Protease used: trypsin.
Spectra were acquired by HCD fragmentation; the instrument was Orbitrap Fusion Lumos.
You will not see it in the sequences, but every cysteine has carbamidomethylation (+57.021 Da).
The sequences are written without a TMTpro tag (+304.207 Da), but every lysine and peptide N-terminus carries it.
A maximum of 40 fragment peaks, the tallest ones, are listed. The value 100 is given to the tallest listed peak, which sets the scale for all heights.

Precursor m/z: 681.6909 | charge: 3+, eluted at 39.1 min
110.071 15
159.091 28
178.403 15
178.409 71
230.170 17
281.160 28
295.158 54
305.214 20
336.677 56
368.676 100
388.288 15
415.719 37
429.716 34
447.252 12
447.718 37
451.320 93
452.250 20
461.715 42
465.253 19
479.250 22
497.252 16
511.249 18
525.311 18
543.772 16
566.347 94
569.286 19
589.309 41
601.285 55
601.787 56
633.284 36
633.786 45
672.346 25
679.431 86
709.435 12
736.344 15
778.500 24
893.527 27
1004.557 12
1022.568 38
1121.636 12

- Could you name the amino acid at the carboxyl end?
  K (lysine).

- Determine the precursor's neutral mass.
  Mass (neutral) 2042.051 Da, computed as (m/z − 1.00728) × 3.

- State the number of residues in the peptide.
  11 residues in total.

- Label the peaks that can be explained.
  y1 at 451.320; y2 at 566.347; y3 at 679.431; y4 at 778.500; y5 at 893.527; y6 at 1022.568; y7 at 1121.636; b1 at 452.250; b2 at 589.309; b2++ at 295.158; b3 at 736.344; b3++ at 368.676; b4++ at 461.715; b5++ at 511.249; b7++ at 633.284; y6-H2O at 1004.557; b2-CH4SO at 525.311; b3-CH4SO at 672.346; immonium H at 110.071; immonium W at 159.091; whole tag at 305.214; b7++ isotope at 633.786

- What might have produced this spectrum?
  {"M[+15.9949]HM[+15.9949]WVEDVLDK": 0.99}

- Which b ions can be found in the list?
  b1, b2, b3, b4, b5 and b7.

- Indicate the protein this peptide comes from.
  Prenylcysteine oxidase 1 (PCYOX1, Q9UHG3), residues 152 to 162.